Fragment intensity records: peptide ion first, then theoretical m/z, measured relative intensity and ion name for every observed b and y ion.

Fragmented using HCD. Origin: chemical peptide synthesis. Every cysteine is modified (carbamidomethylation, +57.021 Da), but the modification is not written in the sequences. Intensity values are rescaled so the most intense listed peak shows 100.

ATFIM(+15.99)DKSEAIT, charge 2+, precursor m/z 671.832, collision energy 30
120.066 (38.1%) "y1"
173.092 (16.7%) "b2"
233.150 (23.8%) "y2"
320.160 (11.9%) "b3"
433.245 (14.3%) "b4"
455.721 (4.8%) "b8++"
512.255 (7.1%) "y9++"
520.242 (16.7%) "b9++"
555.760 (19.1%) "b10++"
580.280 (11.9%) "b5"
648.356 (4.8%) "y6"
695.307 (9.5%) "b6"
763.383 (11.9%) "y7"
823.402 (4.8%) "b7"
910.419 (28.6%) "y8"
1023.503 (7.1%) "y9"
1039.476 (23.8%) "b9"
1110.514 (100.0%) "b10"
1170.571 (4.8%) "y10"
1223.598 (4.8%) "b11"

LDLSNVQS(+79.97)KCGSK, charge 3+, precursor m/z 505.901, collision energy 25
147.113 (6.0%) "y1"
229.118 (75.0%) "b2"
342.202 (8.0%) "b3"
487.212 (4.0%) "y8++"
544.234 (9.0%) "y9++"
587.750 (44.0%) "y10++"
644.292 (100.0%) "y11++"
701.805 (68.0%) "y12++"
746.290 (5.0%) "y6"
874.349 (3.0%) "y7"

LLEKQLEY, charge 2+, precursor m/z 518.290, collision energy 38
182.081 (100.0%) "y1"
227.175 (32.0%) "b2"
306.689 (1.0%) "b5++"
311.124 (4.0%) "y2"
356.218 (10.0%) "b3"
484.313 (7.0%) "b4"
552.266 (3.0%) "y4"
612.372 (37.0%) "b5"
680.361 (10.0%) "y5"
725.456 (9.0%) "b6"
809.404 (9.0%) "y6"
854.498 (3.0%) "b7"
922.488 (4.0%) "y7"

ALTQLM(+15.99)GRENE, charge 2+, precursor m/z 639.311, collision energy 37
148.060 (11.6%) "y1"
185.128 (100.0%) "b2"
262.103 (8.4%) "y2"
286.176 (22.1%) "b3"
376.156 (2.1%) "y6++"
391.146 (1.1%) "y3"
414.235 (7.4%) "b4"
432.698 (3.2%) "y7++"
527.319 (3.2%) "b5"
547.247 (11.6%) "y4"
604.269 (83.2%) "y5"
751.304 (58.9%) "y6"
864.388 (61.0%) "y7"
992.447 (15.8%) "y8"
1016.519 (1.1%) "b9"
1093.494 (15.8%) "y9"

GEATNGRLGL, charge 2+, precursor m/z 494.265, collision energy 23
132.102 (12.0%) "y1"
187.071 (86.0%) "b2"
189.123 (16.0%) "y2"
258.108 (40.0%) "b3"
302.207 (10.0%) "y3"
315.190 (4.0%) "y6++"
359.156 (26.0%) "b4"
365.714 (16.0%) "y7++"
400.206 (1.0%) "b8++"
401.233 (53.0%) "y8++"
428.717 (9.0%) "b9++"
458.309 (4.0%) "y4"
473.199 (4.0%) "b5"
515.330 (53.0%) "y5"
629.373 (100.0%) "y6"
686.322 (9.0%) "b7"
730.421 (93.0%) "y7"
799.406 (14.0%) "b8"
801.458 (88.0%) "y8"
856.427 (10.0%) "b9"

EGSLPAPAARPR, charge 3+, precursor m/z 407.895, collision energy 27
274.103 (2.0%) "b3"
334.204 (29.0%) "y6++"
369.722 (10.0%) "y7++"
418.248 (100.0%) "y8++"
474.791 (4.0%) "y9++"
518.307 (4.0%) "y10++"
546.817 (4.0%) "y11++"
667.400 (6.0%) "y6"

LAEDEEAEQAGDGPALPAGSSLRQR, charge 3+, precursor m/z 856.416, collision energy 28
175.119 (2.0%) "y1"
185.128 (26.0%) "b2"
303.178 (1.0%) "y2"
314.171 (6.0%) "b3"
402.228 (3.0%) "y7++"
429.198 (7.0%) "b4"
437.746 (2.0%) "y8++"
486.273 (55.0%) "y9++"
542.815 (6.0%) "y10++"
558.241 (6.0%) "b5"
626.860 (7.0%) "y12++"
655.370 (100.0%) "y13++"
687.283 (5.0%) "b6"
712.884 (8.0%) "y14++"
741.395 (46.0%) "y15++"
758.320 (5.0%) "b7"
776.913 (41.0%) "y16++"
840.942 (38.0%) "y17++"
887.363 (3.0%) "b8"
905.464 (39.0%) "y18++"
940.982 (52.0%) "y19++"
971.538 (3.0%) "y9"
1005.504 (25.0%) "y20++"
1015.421 (2.0%) "b9"
1070.025 (17.0%) "y21++"
1086.459 (3.0%) "b10"
1127.538 (26.0%) "y22++"
1192.060 (27.0%) "y23++"
1227.578 (14.0%) "y24++"
1309.734 (5.0%) "y13"

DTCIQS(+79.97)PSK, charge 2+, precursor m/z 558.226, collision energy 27
147.113 (11.0%) "y1"
217.082 (56.0%) "b2"
234.145 (5.0%) "y2"
331.198 (35.0%) "y3"
377.113 (55.0%) "b3"
450.188 (96.0%) "y7++"
490.197 (15.0%) "b4"
498.196 (55.0%) "y4"
618.255 (4.0%) "b5"
626.255 (53.0%) "y5"
739.339 (100.0%) "y6"
899.369 (87.0%) "y7"

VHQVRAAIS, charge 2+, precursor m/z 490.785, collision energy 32
106.050 (3.0%) "y1"
110.071 (17.0%) "H immonium"
219.134 (2.0%) "y2"
237.135 (44.0%) "b2"
310.685 (2.0%) "b5++"
346.204 (5.0%) "b6++"
365.193 (9.0%) "b3"
381.722 (25.0%) "b7++"
438.264 (9.0%) "b8++"
441.251 (69.0%) "y8++"
517.309 (6.0%) "y5"
616.378 (23.0%) "y6"
744.436 (100.0%) "y7"
762.437 (15.0%) "b7"
881.495 (4.0%) "y8"

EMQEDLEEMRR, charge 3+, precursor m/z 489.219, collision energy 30
175.119 (13.3%) "y1"
231.634 (6.0%) "y3++"
261.090 (3.6%) "b2"
296.155 (10.8%) "y4++"
360.677 (14.5%) "y5++"
417.219 (60.3%) "y6++"
462.261 (3.6%) "y3"
474.732 (61.4%) "y7++"
539.253 (100.0%) "y8++"
591.303 (2.4%) "y4"
603.283 (97.6%) "y9++"
668.803 (10.8%) "y10++"